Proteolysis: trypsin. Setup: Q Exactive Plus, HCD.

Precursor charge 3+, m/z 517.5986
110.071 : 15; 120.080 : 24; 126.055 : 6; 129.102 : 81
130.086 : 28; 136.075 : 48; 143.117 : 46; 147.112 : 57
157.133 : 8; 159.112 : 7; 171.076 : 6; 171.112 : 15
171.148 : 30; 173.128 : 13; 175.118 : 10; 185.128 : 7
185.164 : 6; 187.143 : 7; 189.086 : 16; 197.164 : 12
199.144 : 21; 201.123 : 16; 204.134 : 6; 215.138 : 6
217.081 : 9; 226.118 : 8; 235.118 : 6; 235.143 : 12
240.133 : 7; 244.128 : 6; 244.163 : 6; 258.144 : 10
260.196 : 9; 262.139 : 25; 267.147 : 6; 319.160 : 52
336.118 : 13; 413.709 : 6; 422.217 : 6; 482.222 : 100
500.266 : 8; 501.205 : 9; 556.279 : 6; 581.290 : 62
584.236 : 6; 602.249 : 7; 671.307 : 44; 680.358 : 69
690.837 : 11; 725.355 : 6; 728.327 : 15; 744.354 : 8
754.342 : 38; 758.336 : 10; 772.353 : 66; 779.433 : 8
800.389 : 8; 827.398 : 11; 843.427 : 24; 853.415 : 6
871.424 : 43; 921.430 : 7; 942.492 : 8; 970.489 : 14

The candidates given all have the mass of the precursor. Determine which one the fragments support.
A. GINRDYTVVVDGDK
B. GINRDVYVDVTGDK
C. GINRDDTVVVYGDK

Pick C, GINRDDTVVVYGDK. How many b and y ions match? 6 for A, 6 for B and 14 for C.

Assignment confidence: high, 99%
Assigned peaks: 129.10: y1-H2O+, 130.09: y1-NH3+, 136.08: imm. Y, 143.12: a2+, 147.11: y1+, 171.11: b2+, 171.15: internal VV-CO, 173.13: internal TV-CO, 189.09: internal DT-CO, 199.14: internal VV, 201.12: internal TV, 217.08: internal DT, 244.13: y2-H2O+, 262.14: y2+, 267.15: b3-H2O+, 319.16: y3+, 336.12: internal YGD, 482.22: y4+, 501.21: internal NRDD, 556.28: b5+, 581.29: y5+, 671.31: b6+, 680.36: y6+, 690.84: y12++, 744.35: a7+, 754.34: b7-H2O+, 772.35: b7+, 779.43: y7+, 843.43: a8+, 853.42: b8-H2O+, 871.42: b8+, 942.49: a9+, 970.49: b9+